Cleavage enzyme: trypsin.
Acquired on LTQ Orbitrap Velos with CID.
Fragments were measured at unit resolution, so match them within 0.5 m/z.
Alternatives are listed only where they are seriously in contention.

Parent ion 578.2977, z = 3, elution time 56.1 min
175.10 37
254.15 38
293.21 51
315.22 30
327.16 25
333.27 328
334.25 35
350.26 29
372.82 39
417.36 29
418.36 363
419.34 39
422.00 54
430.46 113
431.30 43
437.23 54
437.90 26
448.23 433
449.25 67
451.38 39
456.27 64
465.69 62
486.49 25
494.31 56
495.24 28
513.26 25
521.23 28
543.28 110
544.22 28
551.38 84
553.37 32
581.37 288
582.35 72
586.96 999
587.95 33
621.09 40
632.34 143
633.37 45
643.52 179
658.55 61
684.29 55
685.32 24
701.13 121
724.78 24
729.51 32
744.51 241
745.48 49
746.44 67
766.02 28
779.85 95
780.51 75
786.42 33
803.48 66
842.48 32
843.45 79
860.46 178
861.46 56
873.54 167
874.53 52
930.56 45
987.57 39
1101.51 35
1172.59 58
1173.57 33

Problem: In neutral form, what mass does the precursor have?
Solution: Take the m/z, subtract 1.00728, multiply what remains by 3, and you get 1731.871 Da.

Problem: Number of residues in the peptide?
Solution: Its length is 13 residues.

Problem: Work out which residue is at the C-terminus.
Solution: R, that is, arginine.

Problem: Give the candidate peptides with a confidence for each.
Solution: [+304.2054]-IYYEGGNALDGTR
How sure: 99%

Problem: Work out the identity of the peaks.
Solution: 586.96 b(8)^2 | 448.23 y(4) | 418.36 b(1) | 333.27 y(3) | 581.37 b(2) | 744.51 b(3) | 643.52 b(9)^2 | 860.46 y(9) | 873.54 b(4) | 632.34 y(6) | 701.13 b(10)^2 | 543.28 y(5)-18 | 779.85 b(12)^2 | 551.38 b(7)^2 | 843.45 y(9)-17 | 582.35 b(2) M+1 | 449.25 y(4) M+1 | 746.44 y(7) | 803.48 y(8) | 658.55 y(12)^2 | 1172.59 b(8) | 494.31 b(6)^2 | 861.46 y(9) M+1 | 874.53 b(4) M+1 | 745.48 b(3) M+1 | 633.37 y(6) M+1 | 930.56 b(5) | 419.34 b(1) M+1 | 987.57 b(6) | 175.10 y(1) | 786.42 y(8)-17 | 1173.57 b(8) M+1 | 553.37 a(2) | 842.48 y(9)-18 | 315.22 y(3)-18 | 544.22 y(5)-18 M+1

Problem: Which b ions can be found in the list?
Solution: b1, b2, b3, b4, b5, b6, b7, b8, b9, b10 and b12.

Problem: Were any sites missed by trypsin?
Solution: No.

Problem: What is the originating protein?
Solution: Zinc finger protein 62 (Zfp62, A0A8I6GD67, Rattus norvegicus), residues 877 to 889.

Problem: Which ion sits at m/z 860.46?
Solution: m/z 860.46 corresponds to y(9), i.e. the last 9 residues (GGNALDGTR), charge 1+.